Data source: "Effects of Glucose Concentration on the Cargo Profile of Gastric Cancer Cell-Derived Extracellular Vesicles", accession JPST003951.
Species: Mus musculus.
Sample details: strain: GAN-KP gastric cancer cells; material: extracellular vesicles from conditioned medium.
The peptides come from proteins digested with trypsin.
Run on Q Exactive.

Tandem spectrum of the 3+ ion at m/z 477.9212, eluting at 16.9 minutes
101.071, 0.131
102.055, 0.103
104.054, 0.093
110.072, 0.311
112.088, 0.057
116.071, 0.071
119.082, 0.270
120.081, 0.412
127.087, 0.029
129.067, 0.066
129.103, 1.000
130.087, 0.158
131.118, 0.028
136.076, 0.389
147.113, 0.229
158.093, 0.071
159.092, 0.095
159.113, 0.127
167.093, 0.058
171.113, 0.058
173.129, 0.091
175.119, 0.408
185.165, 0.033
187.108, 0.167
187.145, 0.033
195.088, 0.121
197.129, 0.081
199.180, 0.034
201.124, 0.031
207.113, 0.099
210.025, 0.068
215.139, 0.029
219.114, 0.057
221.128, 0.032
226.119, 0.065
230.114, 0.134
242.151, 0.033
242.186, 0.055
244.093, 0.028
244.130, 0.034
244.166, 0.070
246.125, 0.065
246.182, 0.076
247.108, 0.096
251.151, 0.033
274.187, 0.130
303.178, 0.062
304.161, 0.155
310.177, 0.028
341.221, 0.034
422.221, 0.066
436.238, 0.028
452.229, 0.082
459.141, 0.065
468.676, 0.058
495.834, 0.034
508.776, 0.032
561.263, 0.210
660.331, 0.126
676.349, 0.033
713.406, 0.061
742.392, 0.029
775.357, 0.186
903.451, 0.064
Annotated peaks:
- y1, 175.119
- y2, 304.161
- y5, 561.263
- y6, 660.331
- y7, 775.357
- y8, 903.451
- y8(2+), 452.229
- y9(2+), 508.776
- b2, 230.114
- y1-17, 158.093
- imm. Q, 101.071
- imm. E, 102.055
- imm. R-17, 112.088
Suggested sequence: TQSVLKDVGAEER
Reliability: 0.99
PTMs: none; Calculated monoisotopic mass: 1430.7365 Da; Share of listed intensity explained: 24%; Bonds covered: 8 of 12; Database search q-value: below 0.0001; From protein: NADH dehydrogenase (Ubiquinone) flavoprotein 3 (Ndufv3, Q91WP8); Order taken from the database: T1-Q2, S3-V4, G9-E11